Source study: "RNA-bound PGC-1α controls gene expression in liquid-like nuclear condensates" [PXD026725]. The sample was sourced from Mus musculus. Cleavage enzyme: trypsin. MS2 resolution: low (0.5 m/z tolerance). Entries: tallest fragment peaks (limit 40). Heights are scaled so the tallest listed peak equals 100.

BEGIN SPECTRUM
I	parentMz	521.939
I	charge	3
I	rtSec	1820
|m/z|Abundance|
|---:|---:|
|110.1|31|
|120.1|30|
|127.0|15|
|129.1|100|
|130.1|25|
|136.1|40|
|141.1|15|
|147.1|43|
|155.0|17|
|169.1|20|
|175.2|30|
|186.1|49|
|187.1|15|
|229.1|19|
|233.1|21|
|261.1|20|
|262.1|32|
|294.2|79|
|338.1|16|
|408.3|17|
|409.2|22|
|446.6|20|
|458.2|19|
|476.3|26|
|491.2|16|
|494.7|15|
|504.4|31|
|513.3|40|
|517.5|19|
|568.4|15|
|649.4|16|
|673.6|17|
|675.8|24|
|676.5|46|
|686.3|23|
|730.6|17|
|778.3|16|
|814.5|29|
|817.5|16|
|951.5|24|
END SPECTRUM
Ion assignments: y1 +R = 175.2 | y2 +Y = 338.1 | y3 +A = 409.2 | y4²⁺ +N = 262.1 | y5 +Y = 686.3 | y6 +K = 814.5 | y7 +H = 951.5 | y7²⁺ = 476.3 | y9²⁺ +AI = 568.4 | y11²⁺ +SQ = 675.8 | a2 = 186.1 | imm H = 110.1 | imm Y = 136.1
Proposed sequence: NVSQAIHKYNAYR [0.99]
Modifications: none; Theoretical neutral mass: 1562.7954 Da; Intensity explained: 33%; Backbone bonds with an ion: 9 of 12; Organism: Mus musculus; Neutral mass: 1562.795 Da